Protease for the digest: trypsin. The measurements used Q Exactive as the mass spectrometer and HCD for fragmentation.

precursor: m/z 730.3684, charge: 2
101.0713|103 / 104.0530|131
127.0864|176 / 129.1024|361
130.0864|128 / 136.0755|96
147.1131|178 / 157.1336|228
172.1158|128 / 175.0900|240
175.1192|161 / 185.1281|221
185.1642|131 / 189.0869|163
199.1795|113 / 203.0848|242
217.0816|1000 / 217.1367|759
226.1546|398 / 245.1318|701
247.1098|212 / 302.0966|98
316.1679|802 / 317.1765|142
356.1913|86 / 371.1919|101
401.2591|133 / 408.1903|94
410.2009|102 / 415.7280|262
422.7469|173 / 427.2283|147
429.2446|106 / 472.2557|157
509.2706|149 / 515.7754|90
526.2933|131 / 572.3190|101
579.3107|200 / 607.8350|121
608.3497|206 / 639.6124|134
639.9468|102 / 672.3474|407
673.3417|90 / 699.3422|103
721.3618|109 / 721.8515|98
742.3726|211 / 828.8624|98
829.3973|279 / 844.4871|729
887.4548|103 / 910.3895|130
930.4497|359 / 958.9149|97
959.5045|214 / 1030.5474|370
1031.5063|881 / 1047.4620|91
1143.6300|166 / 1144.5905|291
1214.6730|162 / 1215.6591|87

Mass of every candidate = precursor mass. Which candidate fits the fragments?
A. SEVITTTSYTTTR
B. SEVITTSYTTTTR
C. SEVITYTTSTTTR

Option B, SEVITTSYTTTTR. The b and y ions that match come to 6 for A, 8 for B and 5 for C.

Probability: 99%
Fragment assignments: Imm-Y (136.0755) | y1 (175.1192) | a2 (189.0869) | b2 (217.0816) | y5 (579.3107) | prec-18^2 (721.3618) | prec-17^2 (721.8515) | y6 (742.3726) | y7 (829.3973) | y8 (930.4497) | y9 (1031.5063) | y10 (1144.5905)